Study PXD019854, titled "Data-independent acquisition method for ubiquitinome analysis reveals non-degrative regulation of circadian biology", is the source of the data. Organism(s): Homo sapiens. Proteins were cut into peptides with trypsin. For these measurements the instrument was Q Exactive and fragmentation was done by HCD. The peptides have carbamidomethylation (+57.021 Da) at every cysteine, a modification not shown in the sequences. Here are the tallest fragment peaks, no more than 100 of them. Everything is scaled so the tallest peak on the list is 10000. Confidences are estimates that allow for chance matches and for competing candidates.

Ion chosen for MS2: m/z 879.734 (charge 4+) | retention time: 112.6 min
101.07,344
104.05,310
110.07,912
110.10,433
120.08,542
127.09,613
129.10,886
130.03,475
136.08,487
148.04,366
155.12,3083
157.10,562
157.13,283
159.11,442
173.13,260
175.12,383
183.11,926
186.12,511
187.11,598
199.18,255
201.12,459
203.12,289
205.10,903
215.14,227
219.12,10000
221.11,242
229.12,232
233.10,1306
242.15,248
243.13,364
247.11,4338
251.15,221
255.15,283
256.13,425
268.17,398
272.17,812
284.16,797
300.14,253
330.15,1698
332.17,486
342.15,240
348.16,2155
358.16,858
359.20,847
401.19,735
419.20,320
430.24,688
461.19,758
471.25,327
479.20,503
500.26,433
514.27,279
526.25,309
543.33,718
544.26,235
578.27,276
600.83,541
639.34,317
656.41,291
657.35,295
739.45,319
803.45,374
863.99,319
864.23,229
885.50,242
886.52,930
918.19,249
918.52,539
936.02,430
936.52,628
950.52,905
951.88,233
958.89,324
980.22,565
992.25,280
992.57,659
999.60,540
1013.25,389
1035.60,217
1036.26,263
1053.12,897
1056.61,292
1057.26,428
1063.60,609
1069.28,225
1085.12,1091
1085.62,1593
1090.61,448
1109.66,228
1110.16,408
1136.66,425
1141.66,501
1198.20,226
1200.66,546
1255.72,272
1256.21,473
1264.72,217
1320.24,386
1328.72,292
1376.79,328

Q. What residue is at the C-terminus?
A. Arginine, R.

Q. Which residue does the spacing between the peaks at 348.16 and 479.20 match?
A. It works out to 131.04, which fits methionine (M) (residue mass 131.04).

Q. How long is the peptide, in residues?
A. Number of residues: 31.

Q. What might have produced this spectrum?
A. M[+15.9949]VTMVSVLEDLIGKLTSLQLQHLFM[+15.9949]ILASPR
Match confidence: 0.99

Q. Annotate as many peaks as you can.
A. 175.12 y1 | 272.17 y2 | 359.20 y3 | 430.24 y4 | 543.33 y5 | 656.41 y6 | 803.45 y7 | 950.52 y8 | 1063.60 y9 | 1200.66 y10 | 600.83 y10^2+ | 1328.72 y11 | 885.50 y15^2+ | 936.02 y16^2+ | 992.57 y17^2+ | 1056.61 y18^2+ | 1085.12 y19^2+ | 1141.66 y20^2+ | 1198.20 y21^2+ | 1255.72 y22^2+ | 1320.24 y23^2+ | 1376.79 y24^2+ | 918.19 y24^3+ | 980.22 y26^3+ | 1013.25 y27^3+ | 1090.61 y29^3+ | 247.11 b2 | 348.16 b3 | 479.20 b4 | 578.27 b5 | 255.15 y2-NH3 | 739.45 y7-CH4SO | 886.52 y8-CH4SO | 999.60 y9-CH4SO | 1136.66 y10-CH4SO | 1264.72 y11-CH4SO | 1053.12 y19-CH4SO^2+ | 1109.66 y20-CH4SO^2+ | 183.11 b2-CH4SO | 284.16 b3-CH4SO | 330.15 b3-H2O | 461.19 b4-H2O | 514.27 b5-CH4SO | 219.12 a2 | 159.11 VS-CO internal | 173.13 VT-CO internal | 186.12 GK internal | 187.11 VS internal | 201.12 VT internal | 205.10 TM-CO internal | 215.14 LT internal | 229.12 DL internal | 233.10 TM internal | 242.15 LQ internal | 243.13 LE internal | 251.15 HL internal | 256.13 ASP internal | 332.17 VTM internal | 358.16 LED internal | 419.20 TMVS internal | 471.25 LEDL internal | 101.07 Imm-Q | 104.05 Imm-M | 110.07 Imm-H | 120.08 Imm-F | 918.52 y24^3+ iso1 | 936.52 y16^2+ iso1 | 1085.62 y19^2+ iso1 | 1110.16 y20-CH4SO^2+ iso1 | 1256.21 y22^2+ iso1

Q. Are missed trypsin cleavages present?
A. missed=1; after K14.

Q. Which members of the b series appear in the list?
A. b2, b3, b4 and b5.

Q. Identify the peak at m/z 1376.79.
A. The peak at m/z 1376.79 is y24^2+: the last 24 residues (LEDLIGKLTSLQLQHLFMILASPR), charge 2+.

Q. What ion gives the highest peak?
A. You are looking at a2 at m/z 219.12, which corresponds to the first 2 residues (MV), charge 1+, minus CO.